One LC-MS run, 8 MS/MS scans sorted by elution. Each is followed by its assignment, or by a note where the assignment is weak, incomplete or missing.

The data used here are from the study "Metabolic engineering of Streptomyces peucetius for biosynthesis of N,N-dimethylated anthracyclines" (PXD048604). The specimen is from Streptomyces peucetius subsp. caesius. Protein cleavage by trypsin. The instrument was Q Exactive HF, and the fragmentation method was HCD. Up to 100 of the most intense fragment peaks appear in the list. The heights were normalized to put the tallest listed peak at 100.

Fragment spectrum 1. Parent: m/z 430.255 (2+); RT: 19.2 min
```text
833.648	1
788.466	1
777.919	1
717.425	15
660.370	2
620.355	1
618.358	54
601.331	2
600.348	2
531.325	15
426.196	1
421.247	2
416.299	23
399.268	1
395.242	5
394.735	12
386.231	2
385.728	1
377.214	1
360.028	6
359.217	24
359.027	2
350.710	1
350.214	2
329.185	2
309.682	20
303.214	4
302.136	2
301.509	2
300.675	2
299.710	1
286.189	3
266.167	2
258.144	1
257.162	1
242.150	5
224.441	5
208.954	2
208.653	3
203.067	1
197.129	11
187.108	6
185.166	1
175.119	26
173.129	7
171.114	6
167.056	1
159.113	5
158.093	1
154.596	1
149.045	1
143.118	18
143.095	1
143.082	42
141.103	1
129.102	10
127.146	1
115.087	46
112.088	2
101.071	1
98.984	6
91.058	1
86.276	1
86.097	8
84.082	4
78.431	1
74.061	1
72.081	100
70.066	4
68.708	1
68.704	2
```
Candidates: {"AAVSDIKR": "99%"}
Fragment annotation:
| m/z | ion |
|---|---|
| 175.119 | y1 |
| 303.214 | y2 |
| 416.299 | y3 |
| 531.325 | y4 |
| 266.167 | y4²⁺ |
| 618.358 | y5 |
| 309.682 | y5²⁺ |
| 717.425 | y6 |
| 359.217 | y6²⁺ |
| 788.466 | y7 |
| 394.735 | y7²⁺ |
| 143.082 | b2 |
| 242.150 | b3 |
| 329.185 | b4 |
| 158.093 | y1-NH3 |
| 286.189 | y2-NH3 |
| 399.268 | y3-NH3 |
| 257.162 | y4-H2O²⁺ |
| 600.348 | y5-H2O |
| 601.331 | y5-NH3 |
| 300.675 | y5-H2O²⁺ |
| 350.214 | y6-H2O²⁺ |
| 385.728 | y7-H2O²⁺ |
| 426.196 | b5-H2O |
| 115.087 | a2 |
| 421.247 | prec-H2O²⁺ |
| 143.118 | int. AV-CO |
| 159.113 | int. VS-CO |
| 171.114 | int. AV |
| 187.108 | int. VS |
| 203.067 | int. SD |
| 258.144 | int. AVS |
| 302.136 | int. VSD |
| 72.081 | Imm-V |
| 84.082 | Imm-K-NH3 |
| 86.097 | Imm-L/I |
| 112.088 | Imm-R-NH3 |

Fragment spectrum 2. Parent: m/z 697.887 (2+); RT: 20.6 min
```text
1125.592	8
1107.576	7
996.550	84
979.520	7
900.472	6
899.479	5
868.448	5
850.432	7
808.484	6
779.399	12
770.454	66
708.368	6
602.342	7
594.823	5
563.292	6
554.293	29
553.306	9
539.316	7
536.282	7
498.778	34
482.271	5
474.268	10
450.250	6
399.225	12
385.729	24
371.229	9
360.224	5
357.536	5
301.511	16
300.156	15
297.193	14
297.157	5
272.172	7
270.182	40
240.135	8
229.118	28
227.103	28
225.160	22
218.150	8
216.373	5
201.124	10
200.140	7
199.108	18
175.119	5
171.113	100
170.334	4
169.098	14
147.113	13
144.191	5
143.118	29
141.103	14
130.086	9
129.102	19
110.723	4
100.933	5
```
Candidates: {"VAVEPEPAKNAAAK": "99%"}
Fragment annotation:
| m/z | ion |
|---|---|
| 147.113 | y1 |
| 218.150 | y2 |
| 360.224 | y4 |
| 474.268 | y5 |
| 770.454 | y8 |
| 385.729 | y8²⁺ |
| 450.250 | y9²⁺ |
| 996.550 | y10 |
| 498.778 | y10²⁺ |
| 1125.592 | y11 |
| 171.113 | b2 |
| 270.182 | b3 |
| 399.225 | b4 |
| 129.102 | y1-H2O |
| 130.086 | y1-NH3 |
| 200.140 | y2-H2O |
| 201.124 | y2-NH3 |
| 979.520 | y10-NH3 |
| 1107.576 | y11-H2O |
| 554.293 | y11-H2O²⁺ |
| 143.118 | a2 |
| 371.229 | a4 |
| 141.103 | int. PA-CO |
| 169.098 | int. PA |
| 199.108 | int. EP-CO |
| 227.103 | int. EP |
| 229.118 | int. VE |
| 297.193 | int. PAK |
| 300.156 | int. AVE |
| 482.271 | int. PAKNA |
| 553.306 | int. PAKNAA |

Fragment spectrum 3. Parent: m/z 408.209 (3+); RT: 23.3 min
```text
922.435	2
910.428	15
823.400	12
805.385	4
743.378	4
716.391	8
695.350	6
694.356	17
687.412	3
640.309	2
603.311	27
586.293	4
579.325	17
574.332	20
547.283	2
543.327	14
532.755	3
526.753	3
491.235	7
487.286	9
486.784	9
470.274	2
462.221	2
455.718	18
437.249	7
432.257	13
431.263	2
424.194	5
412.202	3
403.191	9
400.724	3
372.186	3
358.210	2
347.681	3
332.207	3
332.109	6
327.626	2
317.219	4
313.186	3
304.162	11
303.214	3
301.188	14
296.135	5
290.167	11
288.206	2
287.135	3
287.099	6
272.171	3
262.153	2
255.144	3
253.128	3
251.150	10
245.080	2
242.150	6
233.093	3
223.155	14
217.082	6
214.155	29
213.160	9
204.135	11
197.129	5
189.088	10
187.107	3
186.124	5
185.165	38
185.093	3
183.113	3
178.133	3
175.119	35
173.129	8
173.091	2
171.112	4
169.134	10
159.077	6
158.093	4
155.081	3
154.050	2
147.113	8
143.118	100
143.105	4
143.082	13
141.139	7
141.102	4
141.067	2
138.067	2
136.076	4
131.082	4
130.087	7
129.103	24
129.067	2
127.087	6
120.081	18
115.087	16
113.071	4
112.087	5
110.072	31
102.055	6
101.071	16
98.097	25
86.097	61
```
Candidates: {"[+57.0215]-IAASEDFKER": "85%"}
Fragment annotation:
| m/z | ion |
|---|---|
| 175.119 | y1 |
| 304.162 | y2 |
| 432.257 | y3 |
| 579.325 | y4 |
| 290.167 | y4²⁺ |
| 694.356 | y5 |
| 347.681 | y5²⁺ |
| 823.400 | y6 |
| 412.202 | y6²⁺ |
| 910.428 | y7 |
| 455.718 | y7²⁺ |
| 491.235 | y8²⁺ |
| 526.753 | y9²⁺ |
| 171.112 | b1 |
| 242.150 | b2 |
| 313.186 | b3 |
| 158.093 | y1-NH3 |
| 287.135 | y2-NH3 |
| 805.385 | y6-H2O |
| 403.191 | y6-H2O²⁺ |
| 143.118 | a1 |
| 214.155 | a2 |
| 115.087 | int. AA-CO |
| 131.082 | int. AS-CO |
| 141.067 | int. AS-H2O |
| 143.082 | int. AA |
| 159.077 | int. AS |
| 189.088 | int. SE-CO |
| 217.082 | int. SE |
| 332.109 | int. SED |
| 86.097 | Imm-L/I |
| 102.055 | Imm-E |
| 112.087 | Imm-R-NH3 |
| 120.081 | Imm-F |

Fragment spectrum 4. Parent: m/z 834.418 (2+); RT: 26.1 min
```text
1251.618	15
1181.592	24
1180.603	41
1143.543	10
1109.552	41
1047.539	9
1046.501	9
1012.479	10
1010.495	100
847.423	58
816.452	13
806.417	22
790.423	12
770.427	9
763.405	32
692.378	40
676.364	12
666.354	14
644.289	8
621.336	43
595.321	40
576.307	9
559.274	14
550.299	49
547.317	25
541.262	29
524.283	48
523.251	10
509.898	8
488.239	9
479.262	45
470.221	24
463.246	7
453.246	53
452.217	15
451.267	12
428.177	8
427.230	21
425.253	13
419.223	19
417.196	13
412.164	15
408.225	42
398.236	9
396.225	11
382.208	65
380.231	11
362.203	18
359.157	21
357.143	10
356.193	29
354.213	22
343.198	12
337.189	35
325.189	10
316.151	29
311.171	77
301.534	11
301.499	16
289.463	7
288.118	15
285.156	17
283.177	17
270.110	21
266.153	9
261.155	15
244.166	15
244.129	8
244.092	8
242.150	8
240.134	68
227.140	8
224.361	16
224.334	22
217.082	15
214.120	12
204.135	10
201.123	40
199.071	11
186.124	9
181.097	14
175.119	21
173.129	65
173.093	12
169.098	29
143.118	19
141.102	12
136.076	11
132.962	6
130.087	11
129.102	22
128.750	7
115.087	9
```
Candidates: no reliable match

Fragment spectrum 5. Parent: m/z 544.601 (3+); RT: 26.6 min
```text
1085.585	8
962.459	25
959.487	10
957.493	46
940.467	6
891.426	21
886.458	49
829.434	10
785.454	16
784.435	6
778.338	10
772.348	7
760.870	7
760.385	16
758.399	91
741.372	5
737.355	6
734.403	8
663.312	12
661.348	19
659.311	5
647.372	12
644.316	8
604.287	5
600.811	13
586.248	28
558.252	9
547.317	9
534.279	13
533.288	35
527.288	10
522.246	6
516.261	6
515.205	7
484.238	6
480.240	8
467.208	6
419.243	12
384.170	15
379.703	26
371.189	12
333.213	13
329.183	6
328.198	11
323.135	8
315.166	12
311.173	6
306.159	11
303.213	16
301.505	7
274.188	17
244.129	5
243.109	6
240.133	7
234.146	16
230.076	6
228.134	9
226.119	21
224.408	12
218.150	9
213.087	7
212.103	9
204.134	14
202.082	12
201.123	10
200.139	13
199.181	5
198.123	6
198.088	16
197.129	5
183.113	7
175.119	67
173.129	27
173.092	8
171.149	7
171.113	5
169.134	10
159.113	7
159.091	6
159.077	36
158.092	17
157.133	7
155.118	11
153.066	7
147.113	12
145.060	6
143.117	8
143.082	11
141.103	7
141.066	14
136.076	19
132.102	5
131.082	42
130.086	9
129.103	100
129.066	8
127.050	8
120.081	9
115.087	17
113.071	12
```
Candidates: {"ASGTN[+0.9840]DKAGAPQNLMR": "95%"}
Fragment annotation:
| m/z | ion |
|---|---|
| 175.119 | y1 |
| 306.159 | y2 |
| 419.243 | y3 |
| 533.288 | y4 |
| 661.348 | y5 |
| 758.399 | y6 |
| 379.703 | y6²⁺ |
| 829.434 | y7 |
| 886.458 | y8 |
| 957.493 | y9 |
| 1085.585 | y10 |
| 600.811 | y11²⁺ |
| 737.355 | y14²⁺ |
| 159.077 | b2 |
| 158.092 | y1-NH3 |
| 516.261 | y4-NH3 |
| 644.316 | y5-NH3 |
| 741.372 | y6-NH3 |
| 371.189 | y6-NH3²⁺ |
| 940.467 | y9-NH3 |
| 141.066 | b2-H2O |
| 198.088 | b3-H2O |
| 131.082 | a2 |
| 226.119 | int. GAP |
| 315.166 | int. DKA |
| 328.198 | int. KAGA |

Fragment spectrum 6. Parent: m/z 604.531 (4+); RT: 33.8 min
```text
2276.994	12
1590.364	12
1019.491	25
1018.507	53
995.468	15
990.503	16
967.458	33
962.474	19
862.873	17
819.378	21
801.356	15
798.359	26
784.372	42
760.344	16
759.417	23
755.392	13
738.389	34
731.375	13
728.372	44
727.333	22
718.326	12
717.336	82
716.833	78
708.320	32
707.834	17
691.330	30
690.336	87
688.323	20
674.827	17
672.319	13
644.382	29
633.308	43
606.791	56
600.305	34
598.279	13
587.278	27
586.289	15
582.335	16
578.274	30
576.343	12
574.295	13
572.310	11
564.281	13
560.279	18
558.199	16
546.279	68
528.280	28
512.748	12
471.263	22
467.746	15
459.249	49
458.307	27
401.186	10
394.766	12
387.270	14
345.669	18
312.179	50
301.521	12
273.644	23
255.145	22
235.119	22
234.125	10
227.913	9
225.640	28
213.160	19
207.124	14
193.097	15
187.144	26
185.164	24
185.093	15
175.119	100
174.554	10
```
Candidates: {"NFRELATGEHGYGYEGSSFHR selected as M+1": "99%"}
Fragment annotation:
| m/z | ion |
|---|---|
| 175.119 | y1 |
| 312.179 | y2 |
| 459.249 | y3 |
| 546.279 | y4 |
| 273.644 | y4²⁺ |
| 633.308 | y5 |
| 690.336 | y6 |
| 345.669 | y6²⁺ |
| 819.378 | y7 |
| 718.326 | y19³⁺ |
| 731.375 | b6 |
| 1018.507 | b9 |
| 578.274 | b10²⁺ |
| 606.791 | b11²⁺ |
| 688.323 | b12²⁺ |
| 716.833 | b13²⁺ |
| 798.359 | b14²⁺ |
| 862.873 | b15²⁺ |
| 672.319 | y6-H2O |
| 801.356 | y7-H2O |
| 401.186 | b3-NH3 |
| 598.279 | b11-NH3²⁺ |
| 707.834 | b13-H2O²⁺ |
| 708.320 | b13-NH3²⁺ |
| 234.125 | a2 |
| 990.503 | a9 |
| 717.336 | b13²⁺ isotope |

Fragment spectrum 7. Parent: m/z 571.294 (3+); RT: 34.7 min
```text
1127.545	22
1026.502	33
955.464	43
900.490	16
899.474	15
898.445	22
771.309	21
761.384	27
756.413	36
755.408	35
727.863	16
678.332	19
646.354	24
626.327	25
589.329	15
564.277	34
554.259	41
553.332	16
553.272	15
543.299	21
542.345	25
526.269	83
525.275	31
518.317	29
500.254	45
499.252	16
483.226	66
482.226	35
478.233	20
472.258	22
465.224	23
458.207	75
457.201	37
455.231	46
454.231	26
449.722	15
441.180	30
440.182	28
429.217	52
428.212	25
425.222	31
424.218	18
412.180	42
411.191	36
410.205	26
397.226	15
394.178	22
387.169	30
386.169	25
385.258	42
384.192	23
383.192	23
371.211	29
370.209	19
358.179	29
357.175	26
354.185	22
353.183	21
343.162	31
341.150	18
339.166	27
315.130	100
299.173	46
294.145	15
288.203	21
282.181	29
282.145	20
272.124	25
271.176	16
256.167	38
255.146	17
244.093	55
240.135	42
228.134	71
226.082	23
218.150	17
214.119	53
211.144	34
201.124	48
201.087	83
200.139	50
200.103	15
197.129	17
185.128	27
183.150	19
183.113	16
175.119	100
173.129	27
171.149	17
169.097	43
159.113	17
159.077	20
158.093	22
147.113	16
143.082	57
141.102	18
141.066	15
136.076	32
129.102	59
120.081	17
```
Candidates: {"ASVVDITAGHDEQTIR": "99%"}
Fragment annotation:
| m/z | ion |
|---|---|
| 175.119 | y1 |
| 288.203 | y2 |
| 646.354 | y5 |
| 761.384 | y6 |
| 898.445 | y7 |
| 449.722 | y7²⁺ |
| 955.464 | y8 |
| 478.233 | y8²⁺ |
| 1026.502 | y9 |
| 1127.545 | y10 |
| 564.277 | y10²⁺ |
| 678.332 | y12²⁺ |
| 727.863 | y13²⁺ |
| 159.077 | b2 |
| 158.093 | y1-NH3 |
| 271.176 | y2-NH3 |
| 141.066 | b2-H2O |
| 240.135 | b3-H2O |
| 454.231 | b5-H2O |

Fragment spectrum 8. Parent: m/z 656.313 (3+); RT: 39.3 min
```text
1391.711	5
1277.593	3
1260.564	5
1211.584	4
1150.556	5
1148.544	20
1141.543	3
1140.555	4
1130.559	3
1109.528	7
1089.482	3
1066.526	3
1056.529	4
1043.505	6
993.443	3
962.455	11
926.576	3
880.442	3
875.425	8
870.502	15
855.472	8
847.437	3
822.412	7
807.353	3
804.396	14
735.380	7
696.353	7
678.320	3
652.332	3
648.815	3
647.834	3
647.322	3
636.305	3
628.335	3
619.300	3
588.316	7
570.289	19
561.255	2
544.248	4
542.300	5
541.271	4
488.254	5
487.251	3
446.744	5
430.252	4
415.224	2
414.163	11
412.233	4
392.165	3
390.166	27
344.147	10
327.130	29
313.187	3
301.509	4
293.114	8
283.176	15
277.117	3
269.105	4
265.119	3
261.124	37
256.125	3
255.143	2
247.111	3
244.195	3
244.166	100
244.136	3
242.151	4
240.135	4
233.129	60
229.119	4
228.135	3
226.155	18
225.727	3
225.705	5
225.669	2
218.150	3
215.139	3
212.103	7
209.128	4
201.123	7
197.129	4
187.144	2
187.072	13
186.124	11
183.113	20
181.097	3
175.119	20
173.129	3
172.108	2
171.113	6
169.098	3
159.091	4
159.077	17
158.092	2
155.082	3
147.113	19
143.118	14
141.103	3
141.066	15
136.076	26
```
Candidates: {"GEPYEPGKFSAFSPNDPK": "99%"}
Fragment annotation:
| m/z | ion |
|---|---|
| 147.113 | y1 |
| 244.166 | y2 |
| 570.289 | y5 |
| 804.396 | y7 |
| 875.425 | y8 |
| 962.455 | y9 |
| 1109.528 | y10 |
| 696.353 | y13²⁺ |
| 187.072 | b2 |
| 226.155 | y2-H2O |
| 159.077 | a2 |
| 283.176 | int. PGK |
| 327.130 | int. PND |
| 390.166 | int. EPY |
| 414.163 | int. SPND |
| 588.316 | int. PGKFSA |
| 136.076 | Imm-Y |